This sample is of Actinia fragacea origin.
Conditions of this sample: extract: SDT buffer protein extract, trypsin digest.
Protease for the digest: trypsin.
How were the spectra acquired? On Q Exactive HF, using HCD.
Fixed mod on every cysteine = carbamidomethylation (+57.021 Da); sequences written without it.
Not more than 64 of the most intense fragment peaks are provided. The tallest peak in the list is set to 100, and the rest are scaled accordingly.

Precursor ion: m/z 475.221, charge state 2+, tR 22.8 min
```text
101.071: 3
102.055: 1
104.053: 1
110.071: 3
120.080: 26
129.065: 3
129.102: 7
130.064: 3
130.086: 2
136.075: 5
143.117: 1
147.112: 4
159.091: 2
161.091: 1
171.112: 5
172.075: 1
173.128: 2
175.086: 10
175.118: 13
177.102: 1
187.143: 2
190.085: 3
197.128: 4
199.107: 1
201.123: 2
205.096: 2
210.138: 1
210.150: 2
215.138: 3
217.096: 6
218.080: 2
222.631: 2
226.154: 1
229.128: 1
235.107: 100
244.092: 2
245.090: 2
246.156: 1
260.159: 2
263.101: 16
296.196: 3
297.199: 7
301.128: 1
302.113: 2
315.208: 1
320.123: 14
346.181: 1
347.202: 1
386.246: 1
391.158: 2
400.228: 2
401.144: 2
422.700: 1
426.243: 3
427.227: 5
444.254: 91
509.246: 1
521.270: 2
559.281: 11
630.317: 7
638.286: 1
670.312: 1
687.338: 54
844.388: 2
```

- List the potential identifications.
  DFGADPTAR [very strong, 99%]

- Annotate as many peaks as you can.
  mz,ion
175.118,y1+
246.156,y2+
347.202,y3+
444.254,y4+
222.631,y4++
559.281,y5+
630.317,y6+
687.338,y7+
263.101,b2+
320.123,b3+
391.158,b4+
229.128,y2-NH3+
426.243,y4-H2O+
427.227,y4-NH3+
670.312,y7-NH3+
245.090,b2-H2O+
302.113,b3-H2O+
235.107,a2+
101.071,int. GA-CO
129.065,int. GA
171.112,int. PT-CO
177.102,int. FG-CO
199.107,int. PT
205.096,int. FG
244.092,int. GAD
120.080,immonium F

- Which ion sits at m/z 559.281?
  Identity of m/z 559.281: y5+ - the last 5 residues (DPTAR), charge 1+.